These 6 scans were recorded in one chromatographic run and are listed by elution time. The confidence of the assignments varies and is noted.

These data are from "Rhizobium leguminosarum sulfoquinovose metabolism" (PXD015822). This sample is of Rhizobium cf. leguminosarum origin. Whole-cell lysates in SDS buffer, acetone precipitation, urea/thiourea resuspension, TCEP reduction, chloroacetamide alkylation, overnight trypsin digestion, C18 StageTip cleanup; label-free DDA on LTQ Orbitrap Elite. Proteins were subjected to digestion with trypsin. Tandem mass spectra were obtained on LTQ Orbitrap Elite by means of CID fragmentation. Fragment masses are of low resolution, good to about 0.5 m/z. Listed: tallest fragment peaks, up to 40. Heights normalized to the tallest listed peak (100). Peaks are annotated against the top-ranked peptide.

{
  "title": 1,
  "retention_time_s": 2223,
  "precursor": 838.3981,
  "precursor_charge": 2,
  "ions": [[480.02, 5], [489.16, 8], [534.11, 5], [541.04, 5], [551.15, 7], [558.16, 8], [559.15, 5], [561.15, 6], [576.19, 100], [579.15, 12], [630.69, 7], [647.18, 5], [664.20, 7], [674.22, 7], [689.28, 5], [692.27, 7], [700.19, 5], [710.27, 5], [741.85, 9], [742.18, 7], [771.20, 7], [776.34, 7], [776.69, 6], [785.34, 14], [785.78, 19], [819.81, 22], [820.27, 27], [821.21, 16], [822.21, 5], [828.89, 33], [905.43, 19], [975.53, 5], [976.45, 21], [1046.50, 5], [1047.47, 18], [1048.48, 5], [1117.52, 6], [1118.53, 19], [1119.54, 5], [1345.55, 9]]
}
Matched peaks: none made
Matches: none found
Neutral mass: 1674.782 Da

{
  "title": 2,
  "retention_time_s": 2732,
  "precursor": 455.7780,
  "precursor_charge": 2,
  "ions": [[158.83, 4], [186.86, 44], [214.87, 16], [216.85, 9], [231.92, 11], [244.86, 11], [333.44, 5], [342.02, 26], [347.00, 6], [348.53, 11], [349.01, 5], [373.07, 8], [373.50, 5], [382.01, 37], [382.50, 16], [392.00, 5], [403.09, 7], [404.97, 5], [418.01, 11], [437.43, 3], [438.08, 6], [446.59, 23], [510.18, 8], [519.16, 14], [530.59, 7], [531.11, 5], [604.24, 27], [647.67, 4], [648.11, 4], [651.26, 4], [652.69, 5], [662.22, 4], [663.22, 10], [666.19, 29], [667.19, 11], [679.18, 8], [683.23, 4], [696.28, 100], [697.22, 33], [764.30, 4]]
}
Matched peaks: y_4 (510.18) | y_5 +W (696.28) | y_5++ (348.53) | b_2 +TI (214.87) | b_5 +WLH (651.26) | b_6 +L (764.30) | y_5-NH3 (679.18) | a_2 (186.86) | a_3 (373.07) | p-H2O++ (446.59) | immonium W (158.83) | y_5 isotope (697.22)
Matches:
  TIWLHLK [65%]
Neutral mass: 909.541 Da

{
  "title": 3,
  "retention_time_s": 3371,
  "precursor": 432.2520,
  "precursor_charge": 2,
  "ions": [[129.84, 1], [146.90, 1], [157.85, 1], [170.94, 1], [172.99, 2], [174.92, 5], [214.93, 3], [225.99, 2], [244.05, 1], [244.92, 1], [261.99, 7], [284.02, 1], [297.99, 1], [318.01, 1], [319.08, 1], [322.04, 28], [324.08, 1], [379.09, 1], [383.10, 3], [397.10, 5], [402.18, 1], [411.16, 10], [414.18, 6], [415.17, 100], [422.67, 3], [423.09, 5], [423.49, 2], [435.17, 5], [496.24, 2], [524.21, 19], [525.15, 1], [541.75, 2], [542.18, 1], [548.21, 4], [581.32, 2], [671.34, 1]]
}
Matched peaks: y_1 +R (174.92) | y_2 +F (322.04) | y_3 +I (435.17) | y_4 +L (548.21) | b_4-H2O (411.16) | b_5-H2O (524.21) | p-H2O++ (423.09) | b_5-H2O isotope (525.15)
Matches:
  ESVLIFR [95%]
Chemical formula: C40H66N10O11; Intensity explained: 33%; Bond coverage: 4 of 6; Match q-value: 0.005; Neutral mass: 862.489 Da; Stretches of unproven order: E1-V3

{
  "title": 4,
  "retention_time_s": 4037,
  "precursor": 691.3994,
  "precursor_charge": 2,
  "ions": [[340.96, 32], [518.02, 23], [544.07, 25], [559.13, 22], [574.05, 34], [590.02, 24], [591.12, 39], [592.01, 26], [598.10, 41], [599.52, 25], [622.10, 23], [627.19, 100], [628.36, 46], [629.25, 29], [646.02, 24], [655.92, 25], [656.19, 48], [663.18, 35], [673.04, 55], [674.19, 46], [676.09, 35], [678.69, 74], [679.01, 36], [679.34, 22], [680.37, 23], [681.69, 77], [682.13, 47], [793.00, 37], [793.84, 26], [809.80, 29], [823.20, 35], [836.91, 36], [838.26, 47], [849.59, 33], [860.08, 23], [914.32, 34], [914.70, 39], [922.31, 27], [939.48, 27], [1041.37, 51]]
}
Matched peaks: none made
Matches: unidentified
Neutral mass: 1380.784 Da

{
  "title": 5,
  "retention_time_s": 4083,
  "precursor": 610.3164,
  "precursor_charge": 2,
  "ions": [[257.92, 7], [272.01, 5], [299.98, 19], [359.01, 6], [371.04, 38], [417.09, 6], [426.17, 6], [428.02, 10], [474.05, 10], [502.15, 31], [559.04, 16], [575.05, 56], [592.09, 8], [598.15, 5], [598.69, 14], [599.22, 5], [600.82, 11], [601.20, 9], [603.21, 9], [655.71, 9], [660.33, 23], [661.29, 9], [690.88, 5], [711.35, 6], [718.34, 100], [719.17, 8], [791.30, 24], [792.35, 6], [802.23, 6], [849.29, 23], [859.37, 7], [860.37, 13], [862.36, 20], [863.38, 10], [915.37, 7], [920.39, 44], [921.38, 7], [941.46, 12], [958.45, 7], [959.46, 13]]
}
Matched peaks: none made
Matches: not identified
Neutral mass: 1218.618 Da

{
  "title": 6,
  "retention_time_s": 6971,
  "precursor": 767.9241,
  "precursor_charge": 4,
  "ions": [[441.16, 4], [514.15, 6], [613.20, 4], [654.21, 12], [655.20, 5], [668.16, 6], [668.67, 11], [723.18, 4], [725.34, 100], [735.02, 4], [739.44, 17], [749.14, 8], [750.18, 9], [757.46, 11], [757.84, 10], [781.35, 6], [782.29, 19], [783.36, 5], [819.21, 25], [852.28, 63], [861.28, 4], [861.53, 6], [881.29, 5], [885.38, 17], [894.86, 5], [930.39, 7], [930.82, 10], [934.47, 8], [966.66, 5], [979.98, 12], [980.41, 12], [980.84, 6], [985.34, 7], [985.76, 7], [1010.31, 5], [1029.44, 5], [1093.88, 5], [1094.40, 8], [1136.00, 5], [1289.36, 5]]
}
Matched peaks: none made
Matches: unidentified
Neutral mass: 3067.667 Da